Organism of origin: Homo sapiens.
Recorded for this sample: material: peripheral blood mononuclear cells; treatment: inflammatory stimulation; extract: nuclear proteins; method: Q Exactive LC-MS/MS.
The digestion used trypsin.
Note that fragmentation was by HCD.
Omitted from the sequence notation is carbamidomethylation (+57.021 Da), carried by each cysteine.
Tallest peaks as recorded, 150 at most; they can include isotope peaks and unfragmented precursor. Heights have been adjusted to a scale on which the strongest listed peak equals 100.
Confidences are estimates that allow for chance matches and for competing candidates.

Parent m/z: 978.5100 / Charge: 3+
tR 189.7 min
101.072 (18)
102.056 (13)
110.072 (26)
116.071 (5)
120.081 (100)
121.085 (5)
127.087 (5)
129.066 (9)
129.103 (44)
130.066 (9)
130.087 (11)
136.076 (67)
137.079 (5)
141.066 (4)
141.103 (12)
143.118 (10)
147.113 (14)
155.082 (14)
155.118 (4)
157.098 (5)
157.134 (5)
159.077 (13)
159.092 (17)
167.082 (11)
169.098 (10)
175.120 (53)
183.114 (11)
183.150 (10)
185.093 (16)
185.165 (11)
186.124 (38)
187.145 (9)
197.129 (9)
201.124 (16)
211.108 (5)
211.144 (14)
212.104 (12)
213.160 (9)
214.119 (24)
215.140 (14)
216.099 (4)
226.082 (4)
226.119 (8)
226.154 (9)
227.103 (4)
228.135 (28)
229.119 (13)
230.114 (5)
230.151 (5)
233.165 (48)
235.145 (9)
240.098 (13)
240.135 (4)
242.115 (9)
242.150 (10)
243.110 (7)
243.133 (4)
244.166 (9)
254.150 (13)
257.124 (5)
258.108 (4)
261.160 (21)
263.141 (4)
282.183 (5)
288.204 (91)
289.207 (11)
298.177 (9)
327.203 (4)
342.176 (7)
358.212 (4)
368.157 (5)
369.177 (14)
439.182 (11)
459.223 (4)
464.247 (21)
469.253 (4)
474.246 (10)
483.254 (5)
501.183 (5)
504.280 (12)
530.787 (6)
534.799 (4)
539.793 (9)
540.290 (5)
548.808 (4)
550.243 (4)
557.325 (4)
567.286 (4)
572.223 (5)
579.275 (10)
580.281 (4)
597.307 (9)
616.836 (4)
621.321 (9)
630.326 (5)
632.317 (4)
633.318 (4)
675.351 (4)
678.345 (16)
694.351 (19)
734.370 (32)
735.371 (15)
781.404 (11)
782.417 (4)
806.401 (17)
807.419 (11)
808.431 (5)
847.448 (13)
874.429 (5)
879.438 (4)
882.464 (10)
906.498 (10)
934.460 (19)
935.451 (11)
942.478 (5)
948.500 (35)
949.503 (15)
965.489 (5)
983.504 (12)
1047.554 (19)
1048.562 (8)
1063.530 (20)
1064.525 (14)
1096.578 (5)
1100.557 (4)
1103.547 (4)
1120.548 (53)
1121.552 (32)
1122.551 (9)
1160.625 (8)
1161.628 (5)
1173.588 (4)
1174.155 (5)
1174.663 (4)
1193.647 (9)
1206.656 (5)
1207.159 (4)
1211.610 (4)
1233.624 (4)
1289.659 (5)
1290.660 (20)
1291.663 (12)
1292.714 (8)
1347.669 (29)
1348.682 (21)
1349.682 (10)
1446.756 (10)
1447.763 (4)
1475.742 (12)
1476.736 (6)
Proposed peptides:
#1 LDPPEDKTITTLYVGGLGDTITETDLR	0.90
Elemental formula: C128H209N31O47 | Calculated mass: 2932.4917 Da | Protein match: Pre-mRNA-splicing factor RBM22 (RBM22, Q9NW64) | Location: 223-249 | Protein's organism: Homo sapiens | Order not shown by the fragments: L1-D2, P3-T11, L12-Y13, T22-E23, T24-D25
Fragment matches:
| m/z | ion |
|---|---|
| 175.120 | y1 |
| 288.204 | y2 |
| 504.280 | y4 |
| 734.370 | y6 |
| 847.448 | y7 |
| 948.500 | y8 |
| 1063.530 | y9 |
| 1120.548 | y10 |
| 1233.624 | y11 |
| 1290.660 | y12 |
| 1347.669 | y13 |
| 1446.756 | y14 |
| 229.119 | b2 |
| 1211.610 | b11 |
| 211.108 | b2-H2O |
| 597.307 | b11-H2O²⁺ |
| 201.124 | a2 |
| 298.177 | a3 |
| 214.119 | int VGG |
| 228.135 | int GGL |
| 327.203 | int VGGL |
| 439.182 | int DPPE |
| 102.056 | E immonium |
| 136.076 | Y immonium |
| 137.079 | Y immonium 13C |
| 289.207 | y2 13C |
| 735.371 | y6 13C |
| 949.503 | y8 13C |
| 1064.525 | y9 13C |
| 1121.552 | y10 13C |
| 1122.551 | y10 13C2 |
| 1291.663 | y12 13C |
| 1348.682 | y13 13C |
| 1349.682 | y13 13C2 |
| 1447.763 | y14 13C |